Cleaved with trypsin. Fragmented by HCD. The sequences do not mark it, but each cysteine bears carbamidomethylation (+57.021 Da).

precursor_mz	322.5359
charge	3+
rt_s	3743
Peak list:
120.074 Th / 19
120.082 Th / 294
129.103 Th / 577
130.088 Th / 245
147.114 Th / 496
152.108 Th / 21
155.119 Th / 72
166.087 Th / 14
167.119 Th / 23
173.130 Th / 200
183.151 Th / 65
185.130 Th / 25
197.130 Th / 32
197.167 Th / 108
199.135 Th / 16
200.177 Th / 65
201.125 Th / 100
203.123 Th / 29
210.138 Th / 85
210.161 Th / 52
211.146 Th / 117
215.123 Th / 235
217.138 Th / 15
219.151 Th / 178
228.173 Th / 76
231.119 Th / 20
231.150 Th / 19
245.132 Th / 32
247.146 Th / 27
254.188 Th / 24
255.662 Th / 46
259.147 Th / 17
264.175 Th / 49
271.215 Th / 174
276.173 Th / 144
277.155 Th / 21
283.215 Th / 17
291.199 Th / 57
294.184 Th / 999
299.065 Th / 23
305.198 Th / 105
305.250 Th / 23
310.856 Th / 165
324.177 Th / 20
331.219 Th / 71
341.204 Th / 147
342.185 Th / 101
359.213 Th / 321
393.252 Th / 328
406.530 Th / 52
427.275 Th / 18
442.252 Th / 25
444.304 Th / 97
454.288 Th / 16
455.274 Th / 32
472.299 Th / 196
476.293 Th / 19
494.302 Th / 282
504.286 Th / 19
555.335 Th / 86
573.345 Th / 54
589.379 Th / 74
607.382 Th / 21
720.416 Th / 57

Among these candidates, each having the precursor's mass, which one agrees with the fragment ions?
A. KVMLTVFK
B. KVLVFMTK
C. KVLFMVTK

The answer is A, KVMLTVFK. b and y ions with a match: 10 for A, 2 for B and 2 for C.

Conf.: almost certain, 99%
Peak annotations: 120.08 imm F; 129.10 y1-18; 130.09 y1-17; 147.11 y1; 173.13 int. TV-28; 197.13 y3(2+); 200.18 a2; 201.13 int. TV; 203.12 int. VM-28; 210.16 b2-18; 211.15 b2-17; 217.14 int. ML-28; 219.15 int. VF-28; 228.17 b2; 231.12 int. VM; 245.13 int. ML; 247.15 int. VF; 276.17 y2-18; 277.16 y2-17; 294.18 y2; 331.22 a3; 341.20 b3-18; 342.19 b3-17; 359.21 b3; 393.25 y3; 444.30 a4; 454.29 b4-18; 455.27 b4-17; 472.30 b4; 476.29 y4-18; 494.30 y4; 555.34 b5-18; 573.35 b5; 589.38 y5-18; 607.38 y5; 720.42 y6-18